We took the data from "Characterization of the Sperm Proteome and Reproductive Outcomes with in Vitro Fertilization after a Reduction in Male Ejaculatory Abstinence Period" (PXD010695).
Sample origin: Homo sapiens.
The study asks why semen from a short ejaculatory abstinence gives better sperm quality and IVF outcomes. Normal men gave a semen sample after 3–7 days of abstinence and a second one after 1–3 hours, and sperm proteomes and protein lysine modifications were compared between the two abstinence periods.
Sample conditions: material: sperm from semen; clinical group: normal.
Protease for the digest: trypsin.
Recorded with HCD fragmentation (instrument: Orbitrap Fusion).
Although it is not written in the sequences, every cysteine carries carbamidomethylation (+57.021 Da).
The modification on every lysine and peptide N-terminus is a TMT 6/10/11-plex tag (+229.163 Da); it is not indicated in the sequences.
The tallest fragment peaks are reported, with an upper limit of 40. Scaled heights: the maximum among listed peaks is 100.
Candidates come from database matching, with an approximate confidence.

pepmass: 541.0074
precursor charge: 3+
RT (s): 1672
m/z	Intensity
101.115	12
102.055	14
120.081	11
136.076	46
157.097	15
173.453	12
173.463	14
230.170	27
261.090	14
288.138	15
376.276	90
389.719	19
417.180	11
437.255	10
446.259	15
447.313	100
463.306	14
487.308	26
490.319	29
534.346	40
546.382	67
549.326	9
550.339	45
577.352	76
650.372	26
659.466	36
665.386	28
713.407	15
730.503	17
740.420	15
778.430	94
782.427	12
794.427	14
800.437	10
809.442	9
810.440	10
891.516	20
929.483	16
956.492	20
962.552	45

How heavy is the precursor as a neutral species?
1620.000 Da, found by subtracting 1.00728 from the m/z and multiplying the difference by 3.

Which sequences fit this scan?
VGTYQLAIVAK (0.99)

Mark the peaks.
136.076	imm Y
230.170	whole tag
376.276	y1+
447.313	y2+
487.308	b3+
546.382	y3+
650.372	b4+
659.466	y4+
730.503	y5+
778.430	b5+
891.516	b6+
962.552	b7+

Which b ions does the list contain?
b3, b4, b5, b6 and b7.

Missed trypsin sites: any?
No site was missed.

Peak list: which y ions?
y1, y2, y3, y4 and y5.